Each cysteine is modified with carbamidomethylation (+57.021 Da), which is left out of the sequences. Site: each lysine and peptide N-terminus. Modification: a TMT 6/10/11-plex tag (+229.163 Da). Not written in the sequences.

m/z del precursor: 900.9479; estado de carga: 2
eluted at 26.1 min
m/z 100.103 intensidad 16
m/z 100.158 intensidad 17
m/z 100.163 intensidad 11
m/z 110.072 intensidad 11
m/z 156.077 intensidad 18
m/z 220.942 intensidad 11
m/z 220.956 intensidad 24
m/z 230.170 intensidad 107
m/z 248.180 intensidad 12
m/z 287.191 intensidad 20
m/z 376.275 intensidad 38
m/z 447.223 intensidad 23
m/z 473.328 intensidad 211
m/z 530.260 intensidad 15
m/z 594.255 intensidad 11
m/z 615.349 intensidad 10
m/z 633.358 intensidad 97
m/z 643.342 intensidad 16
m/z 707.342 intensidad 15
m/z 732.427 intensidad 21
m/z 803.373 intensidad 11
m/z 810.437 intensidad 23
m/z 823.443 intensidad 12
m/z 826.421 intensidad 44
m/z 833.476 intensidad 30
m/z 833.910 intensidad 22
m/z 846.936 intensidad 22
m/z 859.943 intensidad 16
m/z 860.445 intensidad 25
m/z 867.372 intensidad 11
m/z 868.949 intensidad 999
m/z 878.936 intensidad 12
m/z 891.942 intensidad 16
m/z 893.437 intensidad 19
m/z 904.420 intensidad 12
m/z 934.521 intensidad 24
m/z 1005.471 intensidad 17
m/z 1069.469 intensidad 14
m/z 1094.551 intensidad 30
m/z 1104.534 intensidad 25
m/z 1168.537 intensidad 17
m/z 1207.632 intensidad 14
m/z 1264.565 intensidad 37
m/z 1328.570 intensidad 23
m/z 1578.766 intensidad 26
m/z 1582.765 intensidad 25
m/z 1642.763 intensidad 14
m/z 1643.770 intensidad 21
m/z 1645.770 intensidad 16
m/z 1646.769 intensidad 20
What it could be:
  GCM(+15.99)LCTTVCPK (confidence 0.99)
Modifications: oxidation on M3
Theoretical neutral mass: 1799.8808 Da
Intensity explained: 81%
Backbone bonds with an ion: 10 of 10
From protein: (Fe-S)-binding protein (DQK91_04180, A0A6P1ZJV7)
Residues: 13-23
Peak identities:
y1: 376.275
y2: 473.328
y3: 633.358
y4: 732.427
y5: 833.476
y6: 934.521
y7: 1094.551
y8: 1207.632
b1: 287.191
b2: 447.223
b3: 594.255
b4: 707.342
b5: 867.372
b7: 1069.469
b8: 1168.537
b9: 1328.570
y3-H2O: 615.349
b3-CH4SO: 530.260
b4-CH4SO: 643.342
b5-CH4SO: 803.373
b6-CH4SO: 904.420
b7-CH4SO: 1005.471
b8-CH4SO: 1104.534
b9-CH4SO: 1264.565
parent-CH4SO 2+: 868.949
parent-H2O 2+: 891.942
intact tag: 230.170

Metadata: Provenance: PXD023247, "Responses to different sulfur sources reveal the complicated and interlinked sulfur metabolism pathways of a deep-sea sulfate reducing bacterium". Organism: Oceanidesulfovibrio marinus. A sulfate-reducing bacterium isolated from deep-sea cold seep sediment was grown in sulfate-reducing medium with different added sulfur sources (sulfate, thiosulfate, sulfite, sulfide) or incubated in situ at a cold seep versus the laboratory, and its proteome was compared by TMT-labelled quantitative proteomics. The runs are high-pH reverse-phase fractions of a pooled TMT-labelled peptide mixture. Recorded for this sample: run type: fraction series; strain: CS1; material: cells. Proteolytic enzyme: trypsin. Instrument: Q Exactive Plus (fragmentation by HCD).